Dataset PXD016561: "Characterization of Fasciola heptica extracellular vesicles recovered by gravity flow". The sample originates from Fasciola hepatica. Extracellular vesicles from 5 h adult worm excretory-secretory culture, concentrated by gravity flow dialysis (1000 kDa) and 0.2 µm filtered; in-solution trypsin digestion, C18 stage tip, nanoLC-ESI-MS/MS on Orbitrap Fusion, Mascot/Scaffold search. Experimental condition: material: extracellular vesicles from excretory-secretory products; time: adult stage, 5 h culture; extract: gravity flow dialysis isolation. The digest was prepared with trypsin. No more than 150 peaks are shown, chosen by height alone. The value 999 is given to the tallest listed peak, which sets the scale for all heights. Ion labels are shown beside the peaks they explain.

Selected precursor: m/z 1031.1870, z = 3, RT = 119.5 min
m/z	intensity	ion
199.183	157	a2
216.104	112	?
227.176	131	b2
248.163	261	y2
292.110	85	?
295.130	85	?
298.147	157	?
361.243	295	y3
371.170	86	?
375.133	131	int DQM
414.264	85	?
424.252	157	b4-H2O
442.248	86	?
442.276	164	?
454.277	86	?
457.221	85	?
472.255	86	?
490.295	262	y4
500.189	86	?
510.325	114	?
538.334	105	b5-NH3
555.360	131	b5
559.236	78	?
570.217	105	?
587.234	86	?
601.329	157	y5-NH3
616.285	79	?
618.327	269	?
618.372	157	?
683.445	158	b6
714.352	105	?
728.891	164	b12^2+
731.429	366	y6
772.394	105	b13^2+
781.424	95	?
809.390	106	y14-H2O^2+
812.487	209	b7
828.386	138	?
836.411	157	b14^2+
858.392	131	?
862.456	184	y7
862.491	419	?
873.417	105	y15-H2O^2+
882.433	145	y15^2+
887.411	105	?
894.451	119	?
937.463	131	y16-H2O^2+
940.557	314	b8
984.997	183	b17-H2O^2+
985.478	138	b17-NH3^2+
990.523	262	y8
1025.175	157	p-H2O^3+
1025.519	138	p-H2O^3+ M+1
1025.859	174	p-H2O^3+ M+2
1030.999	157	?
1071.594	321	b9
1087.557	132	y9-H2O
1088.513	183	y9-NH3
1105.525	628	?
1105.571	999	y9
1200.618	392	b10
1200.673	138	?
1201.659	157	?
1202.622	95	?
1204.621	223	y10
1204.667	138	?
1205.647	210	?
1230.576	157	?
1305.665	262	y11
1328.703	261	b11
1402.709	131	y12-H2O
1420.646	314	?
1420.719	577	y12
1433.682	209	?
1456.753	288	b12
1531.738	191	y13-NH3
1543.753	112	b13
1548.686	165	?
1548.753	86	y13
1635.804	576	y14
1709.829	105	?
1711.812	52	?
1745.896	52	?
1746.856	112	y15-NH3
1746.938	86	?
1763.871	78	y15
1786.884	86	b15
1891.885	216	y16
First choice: LLTNLKEQMEQQSQDTVDQMLQEITK
Confidence in the match: fairly high
Lower-ranked matches: none
PTMs: none
Formula: C129H219N35O48S2
Calculated monoisotopic mass: 3090.5213 Da
Precursor error: +5.8 ppm
Cleavages seen: 20 of 25
Residues the ladder does not order: T3-L5, L21-Q22, T25-K26